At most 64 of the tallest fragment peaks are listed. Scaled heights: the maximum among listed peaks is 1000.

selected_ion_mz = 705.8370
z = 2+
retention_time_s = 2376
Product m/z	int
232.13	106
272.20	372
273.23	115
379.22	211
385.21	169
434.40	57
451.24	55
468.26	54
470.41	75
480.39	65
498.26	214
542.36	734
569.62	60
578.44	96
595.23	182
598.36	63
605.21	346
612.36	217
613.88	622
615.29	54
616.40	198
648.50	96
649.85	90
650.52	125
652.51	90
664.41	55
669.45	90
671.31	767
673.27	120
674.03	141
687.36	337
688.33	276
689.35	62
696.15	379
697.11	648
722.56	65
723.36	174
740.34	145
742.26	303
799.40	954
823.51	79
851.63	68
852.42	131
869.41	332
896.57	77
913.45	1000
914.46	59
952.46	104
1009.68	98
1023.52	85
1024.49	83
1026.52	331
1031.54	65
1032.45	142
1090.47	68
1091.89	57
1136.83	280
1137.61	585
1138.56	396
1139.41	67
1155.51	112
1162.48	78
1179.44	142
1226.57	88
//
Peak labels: 232.13 y2; 379.22 y3; 385.21 b4; 470.41 a5; 480.39 b5-H2O; 498.26 b5; 542.36 y4; 578.44 y10(2+); 595.23 b6-NH3; 612.36 b6; 613.88 y11(2+); 669.45 b7; 671.31 y5; 697.11 p-H2O(2+); 723.36 b8-NH3; 740.34 b8; 742.26 y6; 799.40 y7; 852.42 b9-NH3; 869.41 b9; 913.45 y8; 914.46 y8 iso1; 1026.52 y9; 1032.45 b10; 1155.51 y10; 1162.48 b11-NH3; 1179.44 b11; 1226.57 y11
Call: AIAELNGAEYM[+15.9949]GR
Match probability: 0.99
Modifications: oxidation on M11 | Chemical formula: C59H95N17O21S | Theoretical neutral mass: 1409.6609 Da | Intensity explained: 61% | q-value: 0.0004 | Observed mass: 1409.659 Da | Residues whose order the peaks leave open: A1-I2, G12-R13

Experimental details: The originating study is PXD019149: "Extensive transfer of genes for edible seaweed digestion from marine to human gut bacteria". In terms of species, the sample is from Bacteroides thetaiotaomicron. Peptides were produced with trypsin as the protease. These are CID spectra acquired on LTQ Orbitrap Classic. Fragment tolerance: 0.5 m/z.